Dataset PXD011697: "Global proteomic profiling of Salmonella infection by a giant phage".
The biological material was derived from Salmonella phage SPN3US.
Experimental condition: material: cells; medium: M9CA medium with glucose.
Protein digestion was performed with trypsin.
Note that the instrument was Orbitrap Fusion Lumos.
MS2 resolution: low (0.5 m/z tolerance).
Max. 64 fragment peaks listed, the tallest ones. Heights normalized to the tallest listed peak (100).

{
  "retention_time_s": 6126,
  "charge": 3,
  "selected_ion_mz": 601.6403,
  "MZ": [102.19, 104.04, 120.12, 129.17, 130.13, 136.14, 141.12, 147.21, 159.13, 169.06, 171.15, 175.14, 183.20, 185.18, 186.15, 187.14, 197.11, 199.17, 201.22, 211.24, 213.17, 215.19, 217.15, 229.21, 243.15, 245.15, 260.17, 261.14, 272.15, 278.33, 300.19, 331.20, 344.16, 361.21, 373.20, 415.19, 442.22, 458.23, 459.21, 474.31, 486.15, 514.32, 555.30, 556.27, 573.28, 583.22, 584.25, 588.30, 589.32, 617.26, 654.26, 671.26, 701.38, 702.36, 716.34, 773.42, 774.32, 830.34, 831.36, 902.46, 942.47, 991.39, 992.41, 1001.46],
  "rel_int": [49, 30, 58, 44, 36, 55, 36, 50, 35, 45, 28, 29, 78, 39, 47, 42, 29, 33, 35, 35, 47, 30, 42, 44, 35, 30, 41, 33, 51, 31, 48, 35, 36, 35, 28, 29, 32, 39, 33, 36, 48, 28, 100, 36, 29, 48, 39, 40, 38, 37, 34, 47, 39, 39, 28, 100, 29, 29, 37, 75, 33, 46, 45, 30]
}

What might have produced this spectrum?
ANPDMAAMVEGIELTLK
Certainty: confident

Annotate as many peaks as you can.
{"147.21": "y1 +K", "260.17": "y2 +L", "361.21": "y3 +T", "474.31": "y4 +L", "716.34": "y6 +IE", "773.42": "y7 +G", "902.46": "y8 +E", "1001.46": "y9 +V", "186.15": "b2 +AN", "671.26": "b7", "104.04": "immonium M", "774.32": "y7+i"}